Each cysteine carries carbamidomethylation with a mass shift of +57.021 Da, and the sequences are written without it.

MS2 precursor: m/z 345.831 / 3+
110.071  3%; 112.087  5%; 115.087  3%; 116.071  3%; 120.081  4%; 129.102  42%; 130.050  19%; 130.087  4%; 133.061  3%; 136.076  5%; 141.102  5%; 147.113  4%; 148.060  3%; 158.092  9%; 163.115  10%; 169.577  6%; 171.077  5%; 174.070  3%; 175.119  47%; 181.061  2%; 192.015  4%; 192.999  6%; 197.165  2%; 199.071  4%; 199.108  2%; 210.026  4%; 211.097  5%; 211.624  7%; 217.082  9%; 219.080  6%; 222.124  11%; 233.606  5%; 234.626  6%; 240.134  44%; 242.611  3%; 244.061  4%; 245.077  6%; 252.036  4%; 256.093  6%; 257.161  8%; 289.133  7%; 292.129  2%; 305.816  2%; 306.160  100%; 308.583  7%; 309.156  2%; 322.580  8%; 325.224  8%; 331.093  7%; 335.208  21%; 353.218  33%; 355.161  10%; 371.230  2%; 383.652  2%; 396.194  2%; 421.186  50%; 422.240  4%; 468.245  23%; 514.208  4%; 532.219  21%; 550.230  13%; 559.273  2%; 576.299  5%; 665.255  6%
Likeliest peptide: EKIN[Deamidated]EDMR (prob. 99%)
PTMs: deamidation on N4
Formula: C41H70N12O17S
Monoisotopic mass: 1034.4703 Da
Intensity explained: 57%
Bond coverage: 5 of 7
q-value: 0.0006
Protein match: DNA repair protein RAD50 (RAD50, Q92878)
Protein positions: 995-1002
Organism: Homo sapiens
Residues the ladder does not order: E1-I3
Peaks accounted for: y2 at 306.160, y3 at 421.186, y1 at 175.119, b2-18 at 240.134, b3-18 at 353.218, b4-18 at 468.245, y4-18 at 532.219, y4 at 550.230, y1-17 at 158.092, internal-N[Deamidated]E-28 at 217.082, y2-17 at 289.133, y5 at 665.255, b4-18^2+ at 234.626, internal-N[Deamidated]E at 245.077, imm R-17 at 112.087, y3^2+ at 211.097, b3 at 371.230

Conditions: The sample material stems from Homo sapiens. Recorded for this sample: material: purified recombinant MRN complex with ATM and DNA; strain: Expi293F (expression host); treatment: BS3 crosslinking with 80 bp dsDNA, ATP and ATM; extract: in-gel trypsin digest. The protein sample was treated with trypsin for digestion. The experiment used Orbitrap Exploris 480 as its mass spectrometer. Multiply charged fragments may be listed at their singly charged m/z, since the data were charge-deconvoluted.